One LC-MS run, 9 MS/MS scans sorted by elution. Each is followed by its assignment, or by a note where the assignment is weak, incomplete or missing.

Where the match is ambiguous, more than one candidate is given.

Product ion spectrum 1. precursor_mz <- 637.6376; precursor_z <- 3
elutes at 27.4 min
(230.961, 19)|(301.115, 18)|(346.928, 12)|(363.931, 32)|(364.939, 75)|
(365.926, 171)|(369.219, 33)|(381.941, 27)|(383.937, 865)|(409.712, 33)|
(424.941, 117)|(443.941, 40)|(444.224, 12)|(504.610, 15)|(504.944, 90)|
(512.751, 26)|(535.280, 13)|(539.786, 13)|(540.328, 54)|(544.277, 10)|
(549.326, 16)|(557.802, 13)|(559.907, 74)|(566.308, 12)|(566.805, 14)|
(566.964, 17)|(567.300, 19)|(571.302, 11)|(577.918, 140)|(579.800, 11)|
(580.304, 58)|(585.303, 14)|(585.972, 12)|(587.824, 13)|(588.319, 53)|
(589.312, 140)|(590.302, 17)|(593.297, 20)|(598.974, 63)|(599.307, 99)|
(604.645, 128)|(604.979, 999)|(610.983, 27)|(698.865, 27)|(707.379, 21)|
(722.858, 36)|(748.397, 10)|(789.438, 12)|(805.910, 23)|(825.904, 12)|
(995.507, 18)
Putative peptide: GGADVNIR[+6.0201]HS[+79.9663]GR[+6.0201]DDTSR[+6.0201]
ID confidence: 90%
Peaks accounted for:
604.98: p-H3PO4 3+
722.86: b(14)-H3PO4 2+
409.71: y(7) 2+
369.22: y(3)
512.75: y(9)-H3PO4 2+
707.38: y(12)-H3PO4 2+
995.51: b(10)-H3PO4
301.12: b(4)
789.44: b(8)
444.22: y(8)-H3PO4 2+

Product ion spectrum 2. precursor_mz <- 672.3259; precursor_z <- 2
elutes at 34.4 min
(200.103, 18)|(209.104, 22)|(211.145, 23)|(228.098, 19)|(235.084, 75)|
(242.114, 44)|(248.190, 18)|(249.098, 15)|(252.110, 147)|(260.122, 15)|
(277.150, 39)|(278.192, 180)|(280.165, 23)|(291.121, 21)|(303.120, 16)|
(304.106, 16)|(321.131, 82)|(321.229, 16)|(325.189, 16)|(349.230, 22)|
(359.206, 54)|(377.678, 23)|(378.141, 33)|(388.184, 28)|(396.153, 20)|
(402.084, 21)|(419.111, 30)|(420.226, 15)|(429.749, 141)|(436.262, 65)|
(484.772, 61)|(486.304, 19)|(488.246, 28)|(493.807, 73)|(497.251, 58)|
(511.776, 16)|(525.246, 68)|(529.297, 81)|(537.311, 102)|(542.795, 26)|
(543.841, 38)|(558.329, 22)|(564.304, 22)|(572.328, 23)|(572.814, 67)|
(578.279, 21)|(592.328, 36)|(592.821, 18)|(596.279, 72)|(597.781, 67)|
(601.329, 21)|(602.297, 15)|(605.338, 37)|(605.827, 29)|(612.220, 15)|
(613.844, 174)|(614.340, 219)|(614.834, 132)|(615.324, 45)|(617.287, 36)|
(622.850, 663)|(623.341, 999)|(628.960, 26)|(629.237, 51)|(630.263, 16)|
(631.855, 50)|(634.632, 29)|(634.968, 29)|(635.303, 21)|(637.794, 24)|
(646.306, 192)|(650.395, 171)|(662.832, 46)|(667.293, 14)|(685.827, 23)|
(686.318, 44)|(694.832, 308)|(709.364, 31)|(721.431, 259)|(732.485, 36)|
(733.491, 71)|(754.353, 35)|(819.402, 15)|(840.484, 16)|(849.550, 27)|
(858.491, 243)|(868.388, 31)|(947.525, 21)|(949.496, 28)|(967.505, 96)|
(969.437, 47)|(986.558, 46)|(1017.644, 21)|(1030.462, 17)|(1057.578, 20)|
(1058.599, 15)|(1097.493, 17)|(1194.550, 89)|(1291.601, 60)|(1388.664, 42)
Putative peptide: TSAQHALTSVS[+79.9663]R[+6.0201]
ID confidence: 65%
Next best: TSAQHALTS[+79.9663]VSR[+6.0201] (prob. 30%)
Same sequence; the site is what is uncertain.
Peaks accounted for (first sequence):
623.34: p-H3PO4 2+
721.43: y(7)-H3PO4
858.49: y(8)-H3PO4
650.40: y(6)-H3PO4
429.75: y(8)-H3PO4 2+
537.31: y(5)-H3PO4
529.30: y(10)-H3PO4 2+
596.28: b(6)
525.25: b(5)
572.81: y(11)-H3PO4 2+
436.26: y(4)-H3PO4
497.25: a(5)
986.56: y(9)-H3PO4
242.11: b(3)-H2O
617.29: y(5)-H2O
709.36: b(7)
388.18: b(4)
349.23: y(3)-H3PO4
578.28: y(10) 2+
1057.58: y(10)-H3PO4
260.12: b(3)
819.40: y(7)

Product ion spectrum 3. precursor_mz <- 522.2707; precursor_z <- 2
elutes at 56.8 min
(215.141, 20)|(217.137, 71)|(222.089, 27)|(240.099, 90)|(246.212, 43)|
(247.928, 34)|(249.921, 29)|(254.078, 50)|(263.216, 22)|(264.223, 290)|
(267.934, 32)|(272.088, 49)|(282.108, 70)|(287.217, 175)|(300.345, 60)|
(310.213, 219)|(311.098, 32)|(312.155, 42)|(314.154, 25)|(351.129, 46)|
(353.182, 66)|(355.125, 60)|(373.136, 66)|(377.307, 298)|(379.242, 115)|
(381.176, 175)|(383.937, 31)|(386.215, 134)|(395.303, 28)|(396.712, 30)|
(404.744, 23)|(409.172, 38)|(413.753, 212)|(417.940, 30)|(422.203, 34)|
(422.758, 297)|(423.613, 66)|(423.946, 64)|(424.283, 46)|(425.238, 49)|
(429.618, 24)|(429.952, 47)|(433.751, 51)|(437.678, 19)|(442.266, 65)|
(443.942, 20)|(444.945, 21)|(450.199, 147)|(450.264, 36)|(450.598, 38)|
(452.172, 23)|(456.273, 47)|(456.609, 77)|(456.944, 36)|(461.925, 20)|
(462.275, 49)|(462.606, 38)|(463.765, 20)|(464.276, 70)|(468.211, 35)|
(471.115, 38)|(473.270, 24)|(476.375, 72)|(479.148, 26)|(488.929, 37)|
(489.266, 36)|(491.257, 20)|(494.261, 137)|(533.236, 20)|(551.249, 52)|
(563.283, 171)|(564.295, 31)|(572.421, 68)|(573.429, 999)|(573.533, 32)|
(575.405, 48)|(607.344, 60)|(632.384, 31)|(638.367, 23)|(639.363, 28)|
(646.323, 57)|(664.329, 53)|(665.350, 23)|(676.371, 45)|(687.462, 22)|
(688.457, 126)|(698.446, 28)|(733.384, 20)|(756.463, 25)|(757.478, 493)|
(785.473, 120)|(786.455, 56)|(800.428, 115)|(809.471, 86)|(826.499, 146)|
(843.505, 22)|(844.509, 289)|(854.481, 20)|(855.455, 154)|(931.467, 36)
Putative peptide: TSS[+79.9663]DPVLLK[+4.0251]
ID confidence: 99%
Peaks accounted for:
573.43: y(5)
757.48: y(7)-H3PO4
377.31: y(3)
422.76: y(8)-H3PO4 2+
264.22: y(2)
844.51: y(8)-H3PO4
310.21: int(PVL)
287.22: y(5) 2+
855.46: y(7)
688.46: y(6)
379.24: y(7)-H3PO4 2+
476.38: y(4)
373.14: b(4)-H3PO4
425.24: int(DPVL)
246.21: y(2)-H2O
312.16: int(DPV)
471.12: b(4)

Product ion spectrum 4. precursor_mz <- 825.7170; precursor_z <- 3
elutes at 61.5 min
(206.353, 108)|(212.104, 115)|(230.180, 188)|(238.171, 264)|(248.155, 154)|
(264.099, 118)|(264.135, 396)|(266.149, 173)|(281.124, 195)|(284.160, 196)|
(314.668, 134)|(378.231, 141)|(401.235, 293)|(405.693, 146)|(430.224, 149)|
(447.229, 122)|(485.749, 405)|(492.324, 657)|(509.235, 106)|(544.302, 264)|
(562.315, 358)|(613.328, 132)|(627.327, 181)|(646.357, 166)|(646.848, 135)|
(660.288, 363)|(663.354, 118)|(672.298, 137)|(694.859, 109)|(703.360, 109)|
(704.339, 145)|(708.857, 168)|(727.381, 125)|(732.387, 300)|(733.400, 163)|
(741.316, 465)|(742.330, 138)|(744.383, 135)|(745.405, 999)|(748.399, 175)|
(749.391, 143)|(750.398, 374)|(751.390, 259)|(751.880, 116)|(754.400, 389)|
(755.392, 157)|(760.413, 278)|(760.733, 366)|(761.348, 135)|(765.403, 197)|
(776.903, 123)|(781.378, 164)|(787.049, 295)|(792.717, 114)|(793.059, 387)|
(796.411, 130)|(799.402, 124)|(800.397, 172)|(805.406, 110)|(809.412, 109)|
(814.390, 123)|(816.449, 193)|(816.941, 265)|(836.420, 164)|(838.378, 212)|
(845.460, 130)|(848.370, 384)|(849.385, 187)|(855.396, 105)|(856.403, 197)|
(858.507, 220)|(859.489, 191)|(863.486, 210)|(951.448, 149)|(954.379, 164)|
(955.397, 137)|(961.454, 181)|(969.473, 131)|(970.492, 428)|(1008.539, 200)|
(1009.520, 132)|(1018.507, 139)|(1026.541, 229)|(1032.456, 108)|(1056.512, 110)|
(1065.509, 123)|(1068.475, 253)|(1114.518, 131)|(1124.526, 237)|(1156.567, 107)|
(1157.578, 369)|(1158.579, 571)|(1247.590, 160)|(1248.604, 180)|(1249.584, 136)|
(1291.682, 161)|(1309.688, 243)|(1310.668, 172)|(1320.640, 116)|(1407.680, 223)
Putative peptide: K[+4.0251]DTC[+57.0215]YS[+79.9663]PK[+4.0251]PSVYLSTPSS[+79.9663]ASK[+4.0251]
ID confidence: 80%
Next best: K[+4.0251]DTC[+57.0215]YS[+79.9663]PK[+4.0251]PSVYLSTPSSAS[+79.9663]K[+4.0251] (prob. 10%); K[+4.0251]DTC[+57.0215]YS[+79.9663]PK[+4.0251]PSVYLSTPS[+79.9663]SASK[+4.0251] (prob. 10%)
Same sequence; the site is what is uncertain.
Peaks accounted for (first sequence):
741.32: b(6)-H3PO4
970.49: b(8)-H3PO4
485.75: b(8)-H3PO4 2+
793.06: p-H3PO4 3+
848.37: y(8)
750.40: y(8)-H3PO4
660.29: y(6)
562.32: y(6)-H3PO4
238.17: y(2)
1068.48: b(8)
1309.69: y(13)-H3PO4
1124.53: y(10)
1026.54: y(10)-H3PO4
1407.68: y(13)
838.38: b(7)-H3PO4
863.49: y(9)-H3PO4
765.40: b(13)-H3PO4 2+
284.16: int(PSV)
849.39: b(14)-NH3 2+
627.33: b(11)-H3PO4 2+
961.45: y(9)
266.15: int(PSV-H2O)
708.86: b(12)-H3PO4 2+
248.16: b(2)
704.34: y(13) 2+
378.23: y(4)-H3PO4
672.30: b(5)
761.35: y(7)
1065.51: y(19)-H3PO4 2+
814.39: b(13) 2+
663.35: y(7)-H3PO4
509.24: b(4)

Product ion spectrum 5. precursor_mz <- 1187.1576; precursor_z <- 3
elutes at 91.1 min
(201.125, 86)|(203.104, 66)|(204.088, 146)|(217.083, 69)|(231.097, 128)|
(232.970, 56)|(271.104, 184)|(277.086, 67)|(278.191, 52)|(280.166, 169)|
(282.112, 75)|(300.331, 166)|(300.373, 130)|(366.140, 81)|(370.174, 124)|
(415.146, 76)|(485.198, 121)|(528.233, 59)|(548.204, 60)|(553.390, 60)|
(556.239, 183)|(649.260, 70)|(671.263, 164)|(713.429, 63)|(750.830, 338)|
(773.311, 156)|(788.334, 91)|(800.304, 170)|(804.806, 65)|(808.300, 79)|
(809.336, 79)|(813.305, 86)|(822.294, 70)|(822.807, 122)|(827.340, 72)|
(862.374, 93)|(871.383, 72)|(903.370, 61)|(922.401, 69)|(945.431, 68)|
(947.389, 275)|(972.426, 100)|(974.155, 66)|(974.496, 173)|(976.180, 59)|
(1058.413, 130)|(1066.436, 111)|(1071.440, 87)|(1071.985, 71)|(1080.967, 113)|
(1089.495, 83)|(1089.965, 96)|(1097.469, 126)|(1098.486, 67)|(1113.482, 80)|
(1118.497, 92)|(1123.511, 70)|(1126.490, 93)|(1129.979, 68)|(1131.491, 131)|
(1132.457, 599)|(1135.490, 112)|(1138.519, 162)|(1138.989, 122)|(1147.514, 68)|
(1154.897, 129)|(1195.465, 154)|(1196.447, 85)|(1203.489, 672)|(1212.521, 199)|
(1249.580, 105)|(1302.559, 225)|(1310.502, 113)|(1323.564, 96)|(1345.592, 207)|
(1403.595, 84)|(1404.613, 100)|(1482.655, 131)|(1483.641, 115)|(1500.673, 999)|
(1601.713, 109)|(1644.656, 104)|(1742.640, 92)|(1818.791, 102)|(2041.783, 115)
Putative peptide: TEDS[+79.9663]IR[+6.0201]DYEDGM[+15.9949]EVDTTPTVAGQFEDADVDH
ID confidence: 98%
Peaks accounted for:
1500.67: y(14)
1203.49: y(11)
1132.46: y(10)
750.83: y(14) 2+
947.39: y(8)
1302.56: y(12)
1212.52: b(10)-H3PO4
271.10: y(2)
556.24: y(5)
800.30: y(7)
671.26: y(6)
773.31: b(13)-H3PO4 2+
1195.47: b(9)
1482.66: y(14)-H2O
1058.41: y(9)-NH3
231.10: b(2)
1097.47: b(9)-H3PO4
370.17: y(3)
485.20: y(4)
2041.78: b(17)-H2O
1483.64: y(14)-NH3
1310.50: b(10)
1066.44: b(8)
1601.71: y(15)
1644.66: b(14)-H3PO4
1742.64: b(14)
788.33: b(6)
201.13: int(TV)
813.31: b(13)-H2O 2+
1403.60: y(13)
415.15: b(4)-H3PO4
822.29: b(13) 2+
217.08: int(DT)
1129.98: b(20)-H3PO4 2+
277.09: int(M[+15.9949]E)
203.10: a(2)
903.37: b(7)
528.23: b(5)-H3PO4

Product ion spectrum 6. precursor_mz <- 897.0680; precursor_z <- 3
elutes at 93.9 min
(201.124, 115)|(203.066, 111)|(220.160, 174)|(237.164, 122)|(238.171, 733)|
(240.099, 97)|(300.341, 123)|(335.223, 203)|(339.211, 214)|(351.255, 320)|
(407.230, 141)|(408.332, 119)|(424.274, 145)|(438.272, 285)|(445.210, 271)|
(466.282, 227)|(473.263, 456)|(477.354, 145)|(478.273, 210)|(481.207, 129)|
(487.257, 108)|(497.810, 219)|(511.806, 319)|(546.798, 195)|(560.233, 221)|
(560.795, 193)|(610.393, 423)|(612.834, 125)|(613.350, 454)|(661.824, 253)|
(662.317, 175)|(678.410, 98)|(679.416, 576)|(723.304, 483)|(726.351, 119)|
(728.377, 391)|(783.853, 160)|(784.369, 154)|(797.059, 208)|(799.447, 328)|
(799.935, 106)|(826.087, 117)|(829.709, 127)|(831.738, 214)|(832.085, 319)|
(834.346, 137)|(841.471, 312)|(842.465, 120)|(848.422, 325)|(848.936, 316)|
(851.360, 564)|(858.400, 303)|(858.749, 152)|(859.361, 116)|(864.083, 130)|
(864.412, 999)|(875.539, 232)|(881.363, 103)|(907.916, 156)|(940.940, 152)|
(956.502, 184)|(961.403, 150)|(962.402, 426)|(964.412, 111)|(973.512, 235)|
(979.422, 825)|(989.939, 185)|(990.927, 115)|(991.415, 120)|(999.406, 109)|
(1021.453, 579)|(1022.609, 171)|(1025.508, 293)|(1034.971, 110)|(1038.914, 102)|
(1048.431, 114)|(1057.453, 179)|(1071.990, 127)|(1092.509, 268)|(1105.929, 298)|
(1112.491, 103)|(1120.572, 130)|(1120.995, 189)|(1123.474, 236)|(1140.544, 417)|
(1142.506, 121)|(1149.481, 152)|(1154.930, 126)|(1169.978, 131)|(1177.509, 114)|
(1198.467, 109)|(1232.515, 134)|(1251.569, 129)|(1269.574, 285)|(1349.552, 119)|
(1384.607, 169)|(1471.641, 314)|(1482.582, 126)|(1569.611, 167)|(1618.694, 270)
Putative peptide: SDLR[+6.0201]K[+4.0251]S[+79.9663]PVFSDEDS[+79.9663]DLDFDISK[+4.0251]
ID confidence: 99%
Peaks accounted for:
864.41: p-H3PO4 3+
238.17: y(2)
679.42: b(6)-H3PO4
613.35: y(5)
610.39: b(5)
1140.54: y(10)-H3PO4
728.38: y(6)
351.26: y(3)
511.81: b(9)-H3PO4 2+
1471.64: y(13)-H3PO4
841.47: y(7)
1025.51: y(9)-H3PO4
1269.57: y(11)-H3PO4
438.27: b(8)-H3PO4 2+
1618.69: y(14)-H3PO4
661.82: b(11) 2+
1123.47: y(9)
973.51: b(8)
875.54: b(8)-H3PO4
466.28: y(4)
478.27: b(4)
560.80: b(9) 2+
1121.00: b(19)-H3PO4 2+
989.94: b(17)-H3PO4 2+
220.16: y(2)-H2O
1022.61: b(9)-H3PO4
1384.61: y(12)-H3PO4
1569.61: y(13)
783.85: b(13) 2+
907.92: y(16)-H3PO4 2+
1169.98: b(19) 2+
1120.57: b(9)
829.71: y(20) 3+
1482.58: y(12)
612.83: b(11)-H3PO4 2+
991.42: y(17)-H3PO4 2+
726.35: b(12) 2+
408.33: int(LR[+6.0201]K[+4.0251])
1349.55: y(11)-H2O
201.12: int(IS)
203.07: b(2)
487.26: b(8) 2+
1038.91: b(17) 2+

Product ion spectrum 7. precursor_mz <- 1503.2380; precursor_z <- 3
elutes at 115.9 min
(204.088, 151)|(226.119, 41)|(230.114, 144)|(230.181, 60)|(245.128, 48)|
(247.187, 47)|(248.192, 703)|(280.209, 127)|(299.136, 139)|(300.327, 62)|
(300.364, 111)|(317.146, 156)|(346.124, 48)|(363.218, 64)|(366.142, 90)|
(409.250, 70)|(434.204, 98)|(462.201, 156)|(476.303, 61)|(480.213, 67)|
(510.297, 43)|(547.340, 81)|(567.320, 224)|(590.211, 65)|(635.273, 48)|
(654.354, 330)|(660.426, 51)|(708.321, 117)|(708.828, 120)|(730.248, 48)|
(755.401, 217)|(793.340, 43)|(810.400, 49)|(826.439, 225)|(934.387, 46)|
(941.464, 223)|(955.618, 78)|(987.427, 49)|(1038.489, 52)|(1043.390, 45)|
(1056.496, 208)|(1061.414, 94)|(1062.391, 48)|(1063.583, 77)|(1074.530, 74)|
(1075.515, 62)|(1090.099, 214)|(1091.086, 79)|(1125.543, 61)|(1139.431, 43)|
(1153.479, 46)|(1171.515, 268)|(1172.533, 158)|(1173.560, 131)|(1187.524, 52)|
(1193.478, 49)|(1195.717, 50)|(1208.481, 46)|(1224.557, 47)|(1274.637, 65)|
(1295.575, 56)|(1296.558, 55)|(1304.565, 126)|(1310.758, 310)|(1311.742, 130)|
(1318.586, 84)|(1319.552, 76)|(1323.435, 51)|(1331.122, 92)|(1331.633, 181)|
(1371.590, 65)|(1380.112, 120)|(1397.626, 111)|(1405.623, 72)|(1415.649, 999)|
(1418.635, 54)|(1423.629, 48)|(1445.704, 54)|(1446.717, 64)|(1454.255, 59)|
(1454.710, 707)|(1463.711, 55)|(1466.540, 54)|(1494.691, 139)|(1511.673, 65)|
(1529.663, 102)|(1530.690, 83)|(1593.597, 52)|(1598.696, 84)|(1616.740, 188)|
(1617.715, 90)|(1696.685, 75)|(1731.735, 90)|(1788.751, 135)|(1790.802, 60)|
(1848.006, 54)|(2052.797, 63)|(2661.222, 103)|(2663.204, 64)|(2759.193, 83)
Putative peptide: TQSYPTDWS[+79.9663]DDES[+79.9663]NNPFSSTDANGDSNPFDDDATSGTEVR[+6.0201]
ID confidence: 70%
Next best: TQSYPTDWS[+79.9663]DDESNNPFS[+79.9663]STDANGDSNPFDDDATSGTEVR[+6.0201] (prob. 5%); TQSYPTDWS[+79.9663]DDESNNPFSS[+79.9663]TDANGDSNPFDDDATSGTEVR[+6.0201] (prob. 5%)
Same sequence; the site is what is uncertain.
Peaks accounted for (first sequence):
1415.65: y(13)
654.35: y(6)
1171.52: y(11)
826.44: y(8)
567.32: y(5)
941.46: y(9)
755.40: y(7)
1056.50: y(10)
1616.74: y(15)
462.20: b(4)-H2O
317.15: b(3)
230.11: b(2)
299.14: b(3)-H2O
1788.75: y(17)
280.21: y(2)
1304.57: y(25) 2+
708.83: y(13) 2+ isotope
708.32: y(13) 2+
1397.63: y(13)-H2O
1529.66: y(14)
1731.74: y(16)
1598.70: y(15)-H2O
1318.59: y(12)
409.25: y(3)
480.21: b(4)
590.21: int(PFDDD)
1511.67: y(14)-H2O
1295.58: y(25)-H2O 2+
1038.49: y(10)-H2O
987.43: y(19) 2+
245.13: int(PF)
635.27: int(PFSSTD)
510.30: y(4)
793.34: b(7)

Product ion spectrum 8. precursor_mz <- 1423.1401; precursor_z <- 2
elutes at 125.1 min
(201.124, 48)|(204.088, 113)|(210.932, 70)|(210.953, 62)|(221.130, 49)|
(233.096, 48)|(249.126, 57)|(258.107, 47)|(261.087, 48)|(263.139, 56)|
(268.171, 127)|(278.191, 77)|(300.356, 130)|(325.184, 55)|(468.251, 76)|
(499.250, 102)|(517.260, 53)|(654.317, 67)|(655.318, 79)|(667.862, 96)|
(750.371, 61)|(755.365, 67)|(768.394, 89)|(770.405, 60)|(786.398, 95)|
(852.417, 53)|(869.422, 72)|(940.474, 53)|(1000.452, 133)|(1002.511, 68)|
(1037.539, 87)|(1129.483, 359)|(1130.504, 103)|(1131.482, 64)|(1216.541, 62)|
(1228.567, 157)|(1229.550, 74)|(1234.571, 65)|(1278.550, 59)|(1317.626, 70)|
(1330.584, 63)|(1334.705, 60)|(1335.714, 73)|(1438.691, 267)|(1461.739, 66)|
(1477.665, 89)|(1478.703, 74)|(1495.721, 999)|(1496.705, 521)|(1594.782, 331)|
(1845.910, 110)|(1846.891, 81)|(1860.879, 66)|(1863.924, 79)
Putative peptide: SSLAASS[+79.9663]SLS[+79.9663]SIVGPLVEMNTGEAESR[+6.0201]
ID confidence: 15%
Next best: SSLAASSS[+79.9663]LS[+79.9663]SIVGPLVEMNTGEAESR[+6.0201] (prob. 15%); SSLAASSS[+79.9663]LSS[+79.9663]IVGPLVEMNTGEAESR[+6.0201] (prob. 10%); SSLAASS[+79.9663]SLSS[+79.9663]IVGPLVEMNTGEAESR[+6.0201] (prob. 10%)
Same sequence; the site is what is uncertain.
Peaks accounted for (first sequence):
1495.72: y(14)
1129.48: y(10)
1594.78: y(15)
1438.69: y(13)
1228.57: y(11)
1000.45: y(9)
268.17: y(2)
499.25: b(6)-H2O
786.40: b(9)-H3PO4
1863.92: y(18)-H3PO4
468.25: y(4)
1478.70: y(14)-NH3
869.42: y(8)
755.37: y(7)
654.32: y(6)
517.26: b(6)
201.12: int(SL)
258.11: int(GEA)

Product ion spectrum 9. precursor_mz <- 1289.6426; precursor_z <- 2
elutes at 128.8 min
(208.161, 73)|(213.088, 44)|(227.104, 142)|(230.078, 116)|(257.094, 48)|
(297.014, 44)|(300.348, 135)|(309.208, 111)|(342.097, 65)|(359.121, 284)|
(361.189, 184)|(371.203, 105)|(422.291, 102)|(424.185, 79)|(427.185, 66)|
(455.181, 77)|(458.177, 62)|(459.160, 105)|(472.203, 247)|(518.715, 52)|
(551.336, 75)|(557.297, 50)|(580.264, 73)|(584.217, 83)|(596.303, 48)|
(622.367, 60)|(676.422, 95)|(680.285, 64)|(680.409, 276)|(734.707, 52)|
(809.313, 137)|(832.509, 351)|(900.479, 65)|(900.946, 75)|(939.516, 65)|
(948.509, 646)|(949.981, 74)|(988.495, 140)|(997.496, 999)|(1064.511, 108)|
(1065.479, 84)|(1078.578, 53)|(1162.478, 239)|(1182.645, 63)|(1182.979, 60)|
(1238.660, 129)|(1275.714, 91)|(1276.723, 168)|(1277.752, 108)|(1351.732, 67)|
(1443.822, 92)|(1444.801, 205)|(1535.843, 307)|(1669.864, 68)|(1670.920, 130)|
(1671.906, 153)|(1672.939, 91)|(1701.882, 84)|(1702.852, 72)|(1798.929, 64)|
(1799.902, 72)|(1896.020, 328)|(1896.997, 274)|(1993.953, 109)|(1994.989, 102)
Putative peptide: DNELLPPPS[+79.9663]PSLGSFDPLAELTGK[+4.0251]
ID confidence: 95%
Peaks accounted for:
997.50: y(19) 2+
948.51: y(19)-H3PO4 2+
832.51: y(8)
1896.02: y(19)-H3PO4
1535.84: y(15)
359.12: b(3)
472.20: b(4)
988.50: y(19)-H2O 2+
1238.66: y(12)
230.08: b(2)
309.21: y(3)
1993.95: y(19)
422.29: y(4)
1701.88: y(17)-H3PO4
455.18: b(4)-NH3
551.34: y(5)
208.16: y(2)
1702.85: y(16)
1799.90: y(17)
1351.73: y(13)
342.10: b(3)-NH3
1798.93: y(18)-H3PO4
622.37: y(6)
213.09: int(DP)

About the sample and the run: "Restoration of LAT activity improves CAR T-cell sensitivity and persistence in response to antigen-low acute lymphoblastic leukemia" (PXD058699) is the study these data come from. The sample is from Homo sapiens. Experimental condition: strain: Jurkat (CD22BBz CAR clone) co-incubated with NALM6; material: cells; time: 15 min co-incubation; extract: phosphopeptides (TiO2 and Fe-NTA enrichment); fraction: high pH fraction 11. The protein sample was treated with trypsin for digestion. Instrument: Q Exactive HF-X; fragmentation: HCD.